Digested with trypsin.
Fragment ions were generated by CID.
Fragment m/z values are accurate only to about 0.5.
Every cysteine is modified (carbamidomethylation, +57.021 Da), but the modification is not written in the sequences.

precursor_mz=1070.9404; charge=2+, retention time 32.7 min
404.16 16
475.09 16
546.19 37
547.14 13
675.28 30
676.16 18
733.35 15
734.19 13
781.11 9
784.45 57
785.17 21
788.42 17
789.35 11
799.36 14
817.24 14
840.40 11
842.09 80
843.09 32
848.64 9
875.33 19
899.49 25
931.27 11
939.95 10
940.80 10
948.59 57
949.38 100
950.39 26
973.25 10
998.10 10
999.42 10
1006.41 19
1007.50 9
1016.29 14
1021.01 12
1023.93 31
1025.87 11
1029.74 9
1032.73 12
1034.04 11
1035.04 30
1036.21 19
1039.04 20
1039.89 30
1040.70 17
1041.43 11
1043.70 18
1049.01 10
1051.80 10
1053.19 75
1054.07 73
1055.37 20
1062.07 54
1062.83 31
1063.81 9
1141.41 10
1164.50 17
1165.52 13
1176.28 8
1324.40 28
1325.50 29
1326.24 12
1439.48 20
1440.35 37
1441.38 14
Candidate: EDVDDKDCSECIEAATQR (prob. 0.99)
Modified residues: only the fixed ones; Theoretical neutral mass: 2139.8685 Da; Mass error: -1.0 ppm; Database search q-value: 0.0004; Neutral mass: 2139.866 Da
Fragment assignments:
404.16 16 y3
475.09 16 y4
546.19 37 y5
547.14 13 y5 iso1
675.28 30 y6
676.16 18 ?
733.35 15 ?
734.19 13 ?
781.11 9 ?
784.45 57 y13++
785.17 21 ?
788.42 17 y7
789.35 11 y7 iso1
799.36 14 ?
817.24 14 b7
840.40 11 ?
842.09 80 y14++
843.09 32 ?
848.64 9 ?
875.33 19 ?
899.49 25 y15++
931.27 11 ?
939.95 10 ?
940.80 10 ?
948.59 57 ?
949.38 100 ?
950.39 26 ?
973.25 10 ?
998.10 10 ?
999.42 10 ?
1006.41 19 y17++
1007.50 9 ?
1016.29 14 ?
1021.01 12 ?
1023.93 31 ?
1025.87 11 ?
1029.74 9 ?
1032.73 12 ?
1034.04 11 ?
1035.04 30 ?
1036.21 19 ?
1039.04 20 ?
1039.89 30 ?
1040.70 17 ?
1041.43 11 ?
1043.70 18 ?
1049.01 10 ?
1051.80 10 ?
1053.19 75 ?
1054.07 73 ?
1055.37 20 ?
1062.07 54 prec-H2O++
1062.83 31 ?
1063.81 9 ?
1141.41 10 ?
1164.50 17 y10
1165.52 13 y10 iso1
1176.28 8 b10-NH3
1324.40 28 y11
1325.50 29 ?
1326.24 12 ?
1439.48 20 y12
1440.35 37 ?
1441.38 14 ?